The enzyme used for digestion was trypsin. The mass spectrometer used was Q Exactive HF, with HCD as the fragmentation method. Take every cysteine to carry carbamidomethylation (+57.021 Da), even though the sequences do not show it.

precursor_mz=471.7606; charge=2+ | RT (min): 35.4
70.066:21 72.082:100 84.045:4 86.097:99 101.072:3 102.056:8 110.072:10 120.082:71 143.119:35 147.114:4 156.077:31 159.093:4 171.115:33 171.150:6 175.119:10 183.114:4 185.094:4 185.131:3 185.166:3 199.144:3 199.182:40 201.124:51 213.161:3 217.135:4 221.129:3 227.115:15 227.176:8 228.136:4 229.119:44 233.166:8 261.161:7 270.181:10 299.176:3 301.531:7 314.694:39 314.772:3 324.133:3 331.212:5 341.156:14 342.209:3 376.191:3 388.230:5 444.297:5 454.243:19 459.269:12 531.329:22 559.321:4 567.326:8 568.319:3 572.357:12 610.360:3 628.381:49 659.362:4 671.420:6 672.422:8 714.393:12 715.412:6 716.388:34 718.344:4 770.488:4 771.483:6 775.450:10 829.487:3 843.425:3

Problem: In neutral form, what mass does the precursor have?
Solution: The neutral mass is 941.507 Da, from (m/z − 1.00728) × 2.

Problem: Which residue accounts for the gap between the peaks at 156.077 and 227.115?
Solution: The gap is 71.038, which matches alanine (A), residue mass 71.037.

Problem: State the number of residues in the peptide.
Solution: Its length is 8 residues.

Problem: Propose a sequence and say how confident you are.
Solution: VEFLLNAH
Match confidence: 99%

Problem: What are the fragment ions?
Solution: 72.082 -> imm(V), 84.045 -> imm(E-H2O), 86.097 -> imm(L/I), 102.056 -> imm(E), 110.072 -> imm(H), 120.082 -> imm(F), 156.077 -> y1, 199.182 -> int. LL-CO, 201.124 -> a2, 227.115 -> y2, 227.176 -> int. LL, 228.136 -> int. LN, 229.119 -> b2, 233.166 -> int. FL-CO, 261.161 -> int. FL, 324.133 -> y3-NH3, 341.156 -> y3, 376.191 -> b3, 454.243 -> y4, 567.326 -> y5, 714.393 -> y6, 716.388 -> b6, 843.425 -> y7

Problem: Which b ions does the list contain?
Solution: b2, b3 and b6.

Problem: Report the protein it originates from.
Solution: Collagen alpha-3(VI) chain (COL6A3, P12111), residues 1282 to 1289.